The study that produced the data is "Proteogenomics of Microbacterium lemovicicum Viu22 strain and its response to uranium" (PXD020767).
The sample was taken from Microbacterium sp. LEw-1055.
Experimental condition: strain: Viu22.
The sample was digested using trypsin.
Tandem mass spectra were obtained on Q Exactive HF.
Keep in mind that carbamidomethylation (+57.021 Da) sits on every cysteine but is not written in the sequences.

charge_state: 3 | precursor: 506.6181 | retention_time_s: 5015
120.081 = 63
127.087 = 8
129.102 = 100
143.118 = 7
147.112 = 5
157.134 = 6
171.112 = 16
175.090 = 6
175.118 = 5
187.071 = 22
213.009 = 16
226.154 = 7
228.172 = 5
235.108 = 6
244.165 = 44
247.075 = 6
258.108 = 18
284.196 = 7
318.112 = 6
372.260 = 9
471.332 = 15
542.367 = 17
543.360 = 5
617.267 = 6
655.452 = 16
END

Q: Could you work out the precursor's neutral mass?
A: Multiplying (m/z − 1.00728) by 3 gives a neutral mass of 1516.832 Da.

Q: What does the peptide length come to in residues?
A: Number of residues: 14.

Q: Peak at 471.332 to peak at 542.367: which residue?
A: Subtraction gives 71.035, which matches the residue mass of alanine (A) (71.037).

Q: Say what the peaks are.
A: y1 147.112; y2 244.165; y3 372.260; y4 471.332; y5 542.367; y6 655.452; b2 171.112; b6 617.267; y1-H2O 129.102; y2-H2O 226.154; a2 143.118; int GE 187.071; int VK 228.172; int MD 247.075; int GEA 258.108; int VLA 284.196; int AMD 318.112; imm. F 120.081

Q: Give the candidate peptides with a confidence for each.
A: IGEAMDFVLAVKPK [confident]

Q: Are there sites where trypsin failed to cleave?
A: None.